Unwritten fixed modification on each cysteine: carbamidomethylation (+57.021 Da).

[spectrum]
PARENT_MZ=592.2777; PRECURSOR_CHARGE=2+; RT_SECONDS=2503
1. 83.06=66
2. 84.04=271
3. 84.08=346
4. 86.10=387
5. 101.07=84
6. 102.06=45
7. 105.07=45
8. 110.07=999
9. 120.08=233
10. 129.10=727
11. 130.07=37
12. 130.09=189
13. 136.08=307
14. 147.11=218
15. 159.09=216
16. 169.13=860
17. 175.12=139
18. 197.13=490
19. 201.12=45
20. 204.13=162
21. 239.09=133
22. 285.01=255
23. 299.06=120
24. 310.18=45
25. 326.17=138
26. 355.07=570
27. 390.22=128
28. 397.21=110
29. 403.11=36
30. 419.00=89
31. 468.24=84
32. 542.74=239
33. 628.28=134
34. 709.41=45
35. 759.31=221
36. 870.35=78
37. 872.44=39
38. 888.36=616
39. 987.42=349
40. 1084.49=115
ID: VPVEMCASYK, almost certain, 99%
Modifications: only the fixed ones
Molecular formula: C51H82N12O16S2
Theoretical neutral mass: 1182.5413 Da
Error: -0.4 ppm
Share of listed intensity explained: 59%
Cleavages seen: 9 of 9
From protein: Sema domain-containing protein (DPMN_017319, A0A9D4S779)
Neutral mass: 1182.541 Da
Residues whose order the peaks leave open: none
Fragment matches: a2+ at 169.13 | y1-H2O+ at 129.10 | y7+ at 888.36 | b2+ at 197.13 | y8+ at 987.42 | K-NH3 immonium at 84.08 | Y immonium at 136.08 | E-H2O immonium at 84.04 | y9++ at 542.74 | y6+ at 759.31 | y1+ at 147.11 | y1-NH3+ at 130.09 | internal PVE at 326.17 | y5+ at 628.28 | y9+ at 1084.49 | y3+ at 397.21 | y4+ at 468.24 | y7-H2O+ at 870.35 | y2+ at 310.18 | E immonium at 102.06

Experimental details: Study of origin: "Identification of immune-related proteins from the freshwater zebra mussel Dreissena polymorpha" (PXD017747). Derived from Dreissena polymorpha. Enzymatic digestion was performed using trypsin. Recorded on Q Exactive HF.